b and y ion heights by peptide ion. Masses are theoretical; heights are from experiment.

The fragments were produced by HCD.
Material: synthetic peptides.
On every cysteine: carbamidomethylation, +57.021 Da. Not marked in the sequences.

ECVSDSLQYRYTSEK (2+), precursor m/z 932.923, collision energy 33
147.11 (29) (y1);
276.16 (14) (y2);
290.08 (100) (b2);
363.19 (36) (y3);
389.15 (16) (b3);
464.24 (14) (y4);
627.30 (15) (y5);
637.82 (21) (y10++);
695.34 (8) (y11++);
738.85 (17) (y12++);
783.40 (31) (y6);
788.39 (14) (y13++);
868.40 (19) (y14++);
946.46 (38) (y7);
1074.52 (47) (y8);
1187.61 (29) (y9);
1238.55 (8) (b10);
1274.64 (58) (y10);
1389.66 (23) (y11);
1476.70 (72) (y12);
1502.66 (6) (b12);
1575.76 (26) (y13);
1718.73 (6) (b14)

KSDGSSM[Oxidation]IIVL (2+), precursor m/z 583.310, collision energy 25
132.10 (11) (y1);
231.17 (49) (y2);
331.16 (1) (b3);
344.25 (2) (y3);
355.14 (7) (b7++);
411.69 (25) (b8++);
468.23 (59) (b9++);
475.21 (1) (b5);
517.76 (22) (b10++);
562.25 (1) (b6);
709.28 (20) (b7);
822.37 (71) (b8);
935.45 (100) (b9);
1034.52 (21) (b10)

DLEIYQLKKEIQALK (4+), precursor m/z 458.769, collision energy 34
147.11 (21) (y1);
229.12 (12) (b2);
260.20 (6) (y2);
331.23 (3) (y3);
358.16 (1) (b3);
415.26 (2) (y7++);
454.61 (6) (y11+++);
459.29 (100) (y4);
479.31 (3) (y8++);
492.30 (3) (y12+++);
535.85 (5) (y9++);
572.38 (3) (y5);
599.88 (4) (y10++);
681.41 (18) (y11++);
701.42 (3) (y6);
737.95 (1) (y12++);
829.51 (4) (y7);
957.61 (2) (y8)

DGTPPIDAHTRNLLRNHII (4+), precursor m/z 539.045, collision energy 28
132.10 (3) (y1);
173.06 (4) (b2);
245.19 (1) (y2);
274.10 (8) (b3);
486.62 (3) (y12+++);
496.29 (1) (y4);
562.66 (1) (y14+++);
595.01 (34) (y15+++);
627.36 (100) (y16+++);
661.04 (1) (y17+++);
674.69 (1) (b18+++);
729.43 (2) (y12++);
786.94 (4) (y13++);
843.48 (2) (y14++);
892.01 (7) (y15++)

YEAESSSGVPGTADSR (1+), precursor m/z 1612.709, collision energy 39
175.12 (16) (y1);
262.15 (100) (y2);
293.11 (13) (b2);
364.15 (9) (b3);
377.18 (3) (y3);
448.22 (2) (y4);
493.19 (4) (b4);
549.26 (2) (y5);
580.22 (1) (b5);
606.28 (1) (y6);
703.34 (16) (y7);
802.41 (2) (y8);
859.43 (3) (y9);
946.46 (3) (y10);
1033.49 (2) (y11);
1120.52 (6) (y12);
1320.60 (4) (y14)

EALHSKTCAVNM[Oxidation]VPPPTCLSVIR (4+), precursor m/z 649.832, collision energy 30
175.12 (10) (y1);
201.09 (7) (b2);
453.54 (30) (b12+++);
473.26 (14) (y8++);
474.30 (22) (y4);
521.79 (52) (y9++);
549.27 (9) (b10++);
570.32 (100) (y10++);
587.39 (17) (y5);
606.30 (62) (b11++);
617.30 (10) (b17+++);
679.81 (82) (b12++);
729.35 (60) (b13++);
747.42 (23) (y6);
848.47 (17) (y7);
874.93 (17) (b16++);
945.52 (52) (y8);
1042.57 (37) (y9);
1139.62 (41) (y10)

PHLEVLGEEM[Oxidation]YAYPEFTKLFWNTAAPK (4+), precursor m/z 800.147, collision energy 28
147.11 (2) (y1);
235.12 (10) (b2);
244.17 (21) (y2);
315.20 (5) (y3);
348.20 (3) (b3);
373.71 (1) (b7++);
386.24 (1) (y4);
438.23 (4) (b8++);
467.74 (1) (y8++);
477.25 (8) (b4);
487.29 (2) (y5);
502.76 (11) (b9++);
524.28 (1) (y9++);
550.63 (20) (y14+++);
576.27 (30) (b10++);
588.33 (1) (y10++);
601.33 (3) (y6);
604.98 (9) (y15+++);
657.81 (15) (b11++);
689.40 (23) (b6);
693.32 (17) (b12++);
712.39 (8) (y12++);
732.03 (4) (y18+++);
746.42 (8) (b7);
774.86 (3) (b13++);
776.91 (4) (y13++);
787.41 (9) (y7);
825.44 (100) (y14++);
875.46 (17) (b8);
906.97 (43) (y15++);
934.48 (8) (y8);
942.49 (30) (y16++);
1004.50 (13) (b9);
1024.02 (20) (y17++);
1047.56 (5) (y9);
1097.54 (6) (y18++);
1151.54 (9) (b10);
1175.66 (1) (y10);
1276.70 (1) (y11);
1314.60 (1) (b11);
1385.64 (4) (b12);
1548.70 (2) (b13);
1649.87 (2) (y14)

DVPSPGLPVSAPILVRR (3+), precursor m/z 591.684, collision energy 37
175.12 (26) (y1);
215.10 (9) (b2);
377.26 (2) (y6++);
456.29 (5) (y8++);
505.83 (6) (y9++);
554.35 (100) (y10++);
610.90 (7) (y11++);
639.41 (17) (y12++);
687.93 (74) (y13++);
731.45 (20) (y14++);
753.51 (4) (y6);
779.98 (23) (y15++);
1107.70 (6) (y10)

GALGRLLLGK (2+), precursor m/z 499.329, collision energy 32
129.07 (11) (b2);
147.11 (36) (y1);
204.13 (100) (y2);
242.15 (4) (b3);
284.68 (2) (b6++);
299.17 (1) (b4);
317.22 (32) (y3);
341.22 (3) (b7++);
378.76 (6) (y7++);
397.77 (1) (b8++);
430.30 (6) (y4);
435.30 (41) (y8++);
455.27 (12) (b5);
470.82 (16) (y9++);
543.39 (5) (y5);
568.36 (16) (b6);
681.44 (72) (b7);
699.49 (3) (y6);
756.51 (51) (y7);
794.52 (95) (b8);
851.55 (55) (b9);
869.59 (45) (y8)

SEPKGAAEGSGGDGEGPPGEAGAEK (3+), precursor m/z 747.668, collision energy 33
147.11 (11) (y1);
217.08 (26) (b2);
276.16 (10) (y2);
347.19 (4) (y3);
379.69 (15) (y8++);
404.21 (16) (y4);
428.21 (80) (y9++);
456.72 (12) (y10++);
457.71 (4) (b10++);
475.25 (28) (y5);
570.29 (6) (b6);
572.25 (4) (b13++);
600.76 (4) (b14++);
604.29 (6) (y6);
635.78 (3) (y14++);
641.33 (7) (b7);
661.32 (23) (y7);
665.28 (4) (b15++);
742.32 (6) (b17++);
758.37 (99) (y8);
770.37 (10) (b8);
827.39 (5) (b9);
855.42 (79) (y9);
912.44 (100) (y10);
914.42 (16) (b10);
971.44 (4) (b11);
1012.96 (7) (y23++);
1028.46 (8) (b12);
1041.48 (7) (y11);
1098.51 (15) (y12);
1143.49 (8) (b13);
1200.51 (5) (b14);
1329.56 (11) (b15);
1386.58 (10) (b16)

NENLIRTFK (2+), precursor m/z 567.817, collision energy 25
147.11 (44) (y1);
244.09 (83) (b2);
294.18 (16) (y2);
358.14 (47) (b3);
370.71 (2) (b6++);
395.23 (18) (y3);
421.23 (14) (b7++);
446.27 (67) (y7++);
471.22 (40) (b4);
494.76 (4) (b8++);
510.80 (56) (y8++);
551.33 (53) (y4);
584.30 (7) (b5);
664.41 (75) (y5);
740.40 (19) (b6);
777.50 (43) (y6);
841.45 (27) (b7);
891.54 (100) (y7);
988.52 (53) (b8);
1020.58 (4) (y8)

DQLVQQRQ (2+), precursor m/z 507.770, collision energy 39
147.08 (19) (y1);
244.09 (48) (b2);
303.18 (6) (y2);
329.69 (1) (y5++);
357.18 (8) (b3);
431.24 (13) (y3);
456.25 (2) (b4);
559.29 (100) (y4);
658.36 (31) (y5);
771.45 (27) (y6);
899.51 (1) (y7)

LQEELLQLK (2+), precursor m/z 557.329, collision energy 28
147.11 (20) (y1);
242.15 (100) (b2);
260.20 (20) (y2);
371.19 (9) (b3);
372.24 (2) (y6++);
388.26 (21) (y3);
500.24 (6) (b4);
500.79 (3) (y8++);
501.34 (17) (y4);
613.32 (8) (b5);
614.42 (13) (y5);
726.40 (3) (b6);
743.47 (21) (y6);
872.51 (70) (y7);
1000.57 (3) (y8)

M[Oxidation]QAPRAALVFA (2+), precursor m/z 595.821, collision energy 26
237.12 (53) (y2);
276.10 (6) (b2);
336.19 (3) (y3);
347.14 (5) (b3);
371.69 (7) (b7++);
428.23 (28) (b8++);
477.76 (35) (b9++);
551.30 (7) (b10++);
742.37 (7) (b7);
844.50 (9) (y8);
855.45 (43) (b8);
915.54 (6) (y9);
954.52 (100) (b9);
1101.59 (3) (b10)